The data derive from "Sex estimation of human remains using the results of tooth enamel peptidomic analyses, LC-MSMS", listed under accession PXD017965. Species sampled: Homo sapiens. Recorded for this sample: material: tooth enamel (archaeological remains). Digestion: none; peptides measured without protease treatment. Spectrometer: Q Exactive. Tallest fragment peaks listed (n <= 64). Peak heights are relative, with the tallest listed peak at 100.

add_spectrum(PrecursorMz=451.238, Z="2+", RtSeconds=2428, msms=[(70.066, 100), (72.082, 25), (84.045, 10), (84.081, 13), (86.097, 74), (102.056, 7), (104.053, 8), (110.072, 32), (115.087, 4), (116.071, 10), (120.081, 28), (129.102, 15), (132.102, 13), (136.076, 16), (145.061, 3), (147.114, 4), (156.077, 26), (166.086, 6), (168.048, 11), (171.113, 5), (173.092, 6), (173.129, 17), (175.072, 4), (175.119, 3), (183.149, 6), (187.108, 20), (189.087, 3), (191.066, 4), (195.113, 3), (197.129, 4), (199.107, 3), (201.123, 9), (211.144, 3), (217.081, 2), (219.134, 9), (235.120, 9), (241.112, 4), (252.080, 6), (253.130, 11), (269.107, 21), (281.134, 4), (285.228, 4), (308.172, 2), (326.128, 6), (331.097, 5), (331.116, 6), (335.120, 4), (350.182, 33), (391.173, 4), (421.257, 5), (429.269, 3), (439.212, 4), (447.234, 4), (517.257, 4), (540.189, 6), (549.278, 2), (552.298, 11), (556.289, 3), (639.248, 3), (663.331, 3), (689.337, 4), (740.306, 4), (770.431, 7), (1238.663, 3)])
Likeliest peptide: MHGLLPPH
Est. probability: 0.99
Calculated monoisotopic mass: 900.4640 Da | Matched intensity: 53% | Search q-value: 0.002 | From protein: Ameloblastin (AMBN, Q9NP70) | Taxon: Homo sapiens | Order taken from the database: none
Fragment ions:
- 156.08: y1
- 253.13: y2
- 350.18: y3
- 770.43: y7
- 269.11: b2
- 326.13: b3
- 439.21: b4
- 552.30: b5
- 235.12: y2-H2O
- 241.11: a2
- 171.11: int GL
- 183.15: int LP-CO
- 195.11: int PP
- 211.14: int LP
- 308.17: int HGL
- 421.26: int HGLL
- 70.07: immonium P
- 86.10: immonium L/I
- 104.05: immonium M
- 110.07: immonium H